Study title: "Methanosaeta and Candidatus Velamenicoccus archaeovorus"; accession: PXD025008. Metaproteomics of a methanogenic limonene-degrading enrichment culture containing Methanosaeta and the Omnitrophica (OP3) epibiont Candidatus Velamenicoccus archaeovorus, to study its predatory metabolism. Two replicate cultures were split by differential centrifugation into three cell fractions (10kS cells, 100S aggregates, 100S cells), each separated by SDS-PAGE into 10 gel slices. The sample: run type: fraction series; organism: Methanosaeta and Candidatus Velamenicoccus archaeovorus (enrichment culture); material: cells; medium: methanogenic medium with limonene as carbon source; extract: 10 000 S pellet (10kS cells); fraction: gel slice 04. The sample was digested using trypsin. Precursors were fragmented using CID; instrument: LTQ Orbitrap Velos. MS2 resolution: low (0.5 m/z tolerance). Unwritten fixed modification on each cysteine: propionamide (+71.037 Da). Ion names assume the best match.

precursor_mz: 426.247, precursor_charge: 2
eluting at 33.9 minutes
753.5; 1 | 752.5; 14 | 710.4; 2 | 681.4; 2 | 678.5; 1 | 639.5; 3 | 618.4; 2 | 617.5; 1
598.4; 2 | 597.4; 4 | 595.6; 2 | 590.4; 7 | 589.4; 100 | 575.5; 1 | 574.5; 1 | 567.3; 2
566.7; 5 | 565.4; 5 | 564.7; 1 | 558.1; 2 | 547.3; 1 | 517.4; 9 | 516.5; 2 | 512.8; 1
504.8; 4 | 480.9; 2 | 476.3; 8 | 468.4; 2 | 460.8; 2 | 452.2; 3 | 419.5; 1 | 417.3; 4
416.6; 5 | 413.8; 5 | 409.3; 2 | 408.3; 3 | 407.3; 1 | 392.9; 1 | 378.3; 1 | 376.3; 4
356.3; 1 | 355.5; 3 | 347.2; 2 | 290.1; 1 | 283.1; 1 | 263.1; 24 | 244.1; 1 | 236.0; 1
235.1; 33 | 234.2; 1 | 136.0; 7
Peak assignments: 589.4 [y5], 235.1 [a2], 263.1 [b2], 752.5 [y6], 476.3 [y4], 136.0 [imm Y], 417.3 [precursor-18(2+)], 376.3 [b3], 347.2 [y3], 753.5 [y6 M+1]
Interpretation: VYLELSK
Probability: 99%
PTMs: none
Calculated mass: 850.4800 Da
Bonds covered: 4 of 6
Residues whose order the peaks leave open: L5-K7